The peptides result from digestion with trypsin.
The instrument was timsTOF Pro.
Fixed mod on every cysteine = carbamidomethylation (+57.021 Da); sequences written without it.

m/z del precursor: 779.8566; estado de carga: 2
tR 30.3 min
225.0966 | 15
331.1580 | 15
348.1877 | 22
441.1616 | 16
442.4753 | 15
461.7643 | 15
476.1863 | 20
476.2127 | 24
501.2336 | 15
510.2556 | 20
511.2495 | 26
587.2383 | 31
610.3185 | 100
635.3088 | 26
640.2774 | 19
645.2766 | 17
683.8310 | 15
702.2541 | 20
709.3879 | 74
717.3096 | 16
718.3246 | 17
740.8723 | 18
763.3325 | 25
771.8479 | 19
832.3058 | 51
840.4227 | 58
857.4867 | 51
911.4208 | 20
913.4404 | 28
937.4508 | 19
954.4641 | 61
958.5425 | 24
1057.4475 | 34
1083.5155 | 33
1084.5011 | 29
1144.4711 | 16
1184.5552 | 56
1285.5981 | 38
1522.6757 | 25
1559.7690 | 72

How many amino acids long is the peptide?
Length: 14 residues.

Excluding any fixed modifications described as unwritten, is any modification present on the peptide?
Modifications to report: none.

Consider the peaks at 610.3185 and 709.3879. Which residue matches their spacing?
The interval measures 99.0694 and matches valine (V), residue mass 99.0684.

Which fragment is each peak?
610.3185: y5; 709.3879: y6; 954.4641: y8; 840.4227: y7; 1184.5552: y10; 832.3058: b8-H2O; 1285.5981: y11; 1083.5155: y9; 587.2383: b6-H2O; 348.1877: y3; 702.2541: b7-NH3; 937.4508: y8-NH3; 331.1580: y3-NH3

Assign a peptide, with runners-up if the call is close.
SGETTENMVYVNSK [0.99]

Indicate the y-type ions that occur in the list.
y3, y5, y6, y7, y8, y9, y10 and y11.

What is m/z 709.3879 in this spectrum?
The signal at m/z 709.3879 corresponds to y6, namely the last 6 residues (VYVNSK), charge 1+.

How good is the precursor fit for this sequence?
theoretical_mz=779.8563; error=+0.4 ppm.